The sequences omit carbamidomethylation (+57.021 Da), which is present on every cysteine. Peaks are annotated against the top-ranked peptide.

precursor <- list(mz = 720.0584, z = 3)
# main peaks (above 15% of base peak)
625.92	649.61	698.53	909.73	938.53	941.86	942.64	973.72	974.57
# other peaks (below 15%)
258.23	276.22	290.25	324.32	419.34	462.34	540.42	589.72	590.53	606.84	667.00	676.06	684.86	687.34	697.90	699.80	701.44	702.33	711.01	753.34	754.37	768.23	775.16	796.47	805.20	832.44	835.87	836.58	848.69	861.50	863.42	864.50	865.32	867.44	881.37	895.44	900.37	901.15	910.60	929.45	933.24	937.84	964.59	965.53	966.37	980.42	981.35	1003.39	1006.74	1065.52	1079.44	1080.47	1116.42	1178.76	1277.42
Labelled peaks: y2 276.22, y4 462.34, b12++ 589.72, y16+++ 606.84, y17+++ 625.92, y18+++ 649.61, y19+++ 687.34, y12-NH3++ or y12-H2O++ 702.33, y12++ 711.01, y6 753.34, y6 iso1 754.37, y13++ 775.16, y14++ 832.44, y7-H2O 863.42, y7 881.37, y16++ 909.73, y17++ 937.84, b18++ 941.86, b10 966.37, y18++ 973.72, y8 980.42, y8 iso1 981.35, b19++ 1006.74, y9 or b11 1079.44, b12 1178.76
Best hit: VIAGPGDKPMIVVQYKGEEK (secure)
Elemental formula: C97H160N24O29S | Theoretical neutral mass: 2157.1504 Da | Mass error: +1.4 ppm | Matched intensity: 61% | Backbone bonds with an ion: 14 of 19

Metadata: This one is from Oryza sativa. Conditions of this sample: material: undifferentiated cultured cells; extract: tryptic digest; fraction: IEF fraction 4. Enzyme: trypsin. Instrument: LTQ Orbitrap. Low-resolution MS/MS; allow 0.5 m/z on fragment masses.